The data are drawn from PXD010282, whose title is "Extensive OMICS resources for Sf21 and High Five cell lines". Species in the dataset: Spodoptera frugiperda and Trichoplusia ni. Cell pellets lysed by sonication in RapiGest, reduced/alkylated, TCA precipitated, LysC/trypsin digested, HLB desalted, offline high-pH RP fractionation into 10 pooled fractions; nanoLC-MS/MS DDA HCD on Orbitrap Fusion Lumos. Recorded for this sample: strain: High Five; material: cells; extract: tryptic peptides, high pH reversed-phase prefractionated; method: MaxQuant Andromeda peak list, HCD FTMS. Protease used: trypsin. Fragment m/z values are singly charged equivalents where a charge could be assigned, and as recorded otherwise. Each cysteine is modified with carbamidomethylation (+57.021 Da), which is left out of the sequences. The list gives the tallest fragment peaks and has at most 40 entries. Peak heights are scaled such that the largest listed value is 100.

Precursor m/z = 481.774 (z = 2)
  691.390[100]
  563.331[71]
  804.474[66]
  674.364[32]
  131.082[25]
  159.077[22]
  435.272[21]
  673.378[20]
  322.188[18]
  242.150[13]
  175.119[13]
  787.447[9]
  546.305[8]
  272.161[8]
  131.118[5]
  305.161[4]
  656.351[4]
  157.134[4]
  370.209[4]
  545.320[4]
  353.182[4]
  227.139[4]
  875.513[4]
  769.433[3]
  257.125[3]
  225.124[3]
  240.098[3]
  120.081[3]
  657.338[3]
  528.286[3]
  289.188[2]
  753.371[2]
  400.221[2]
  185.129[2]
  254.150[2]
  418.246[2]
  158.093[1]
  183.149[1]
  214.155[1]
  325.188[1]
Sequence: SALQQLFR
Est. probability: 99%
Modifications: none; Molecular formula: C43H71N13O12; Share of listed intensity explained: 88%; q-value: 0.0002; From protein: DNA replication licensing factor MCM3 (LOC113493407, A0A7E5VFW3); Location: 742-749; Taxon: Trichoplusia ni; Order not shown by the fragments: none
Matched peaks:
F immonium	120.081
a2	131.082
internal AL-CO	157.134
y1-NH3	158.093
b2	159.077
y1	175.119
internal AL	185.129
internal LQ-CO	214.155
internal LQ	242.150
b3-H2O	254.150
internal QQ	257.125
b3	272.161
y2-NH3	305.161
y2	322.188
internal LQQ	370.209
b4	400.221
y3-NH3	418.246
y3	435.272
y4-H2O	545.320
y4-NH3	546.305
y4	563.331
y5-NH3	674.364
y5	691.390
y6-NH3	787.447
y6	804.474
y7	875.513